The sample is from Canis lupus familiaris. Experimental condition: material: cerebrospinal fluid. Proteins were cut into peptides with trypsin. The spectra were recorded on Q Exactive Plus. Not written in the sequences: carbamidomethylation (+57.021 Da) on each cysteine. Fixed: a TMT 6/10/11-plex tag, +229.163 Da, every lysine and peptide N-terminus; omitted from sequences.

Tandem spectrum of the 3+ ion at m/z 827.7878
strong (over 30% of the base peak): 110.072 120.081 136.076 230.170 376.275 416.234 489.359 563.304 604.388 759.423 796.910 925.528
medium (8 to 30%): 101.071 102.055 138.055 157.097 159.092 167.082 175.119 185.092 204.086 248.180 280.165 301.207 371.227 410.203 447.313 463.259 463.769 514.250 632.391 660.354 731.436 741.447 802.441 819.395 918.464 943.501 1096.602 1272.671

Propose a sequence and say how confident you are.
- ADFPVPSITDLGNPSHDIK, 99%

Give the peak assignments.
110.072: imm H; 120.081: imm F; 157.097: internal PS-CO; 167.082: internal PS-H2O; 185.092: internal PS; 230.170: intact tag; 301.207: b1; 371.227: y4²⁺; 376.275: y1; 416.234: b2; 489.359: y2; 514.250: internal PSITD; 563.304: b3; 604.388: y3; 660.354: b4; 741.447: y4; 759.423: b5; 925.528: y6; 943.501: b7; 1096.602: y8; 1272.671: b10

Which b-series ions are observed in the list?
b1, b2, b3, b4, b5, b7 and b10.

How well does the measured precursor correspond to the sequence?
The m/z calculates to 827.7845, so the error is +4.0 ppm.

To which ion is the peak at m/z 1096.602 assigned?
At m/z 1096.602 the ion is y8, which denotes the last 8 residues (GNPSHDIK), charge 1+.

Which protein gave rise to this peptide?
T-lymphocyte activation antigen CD80 (CD80, A0A8C0TR52), residues 140 to 158; number of other genes with the same peptide: 1.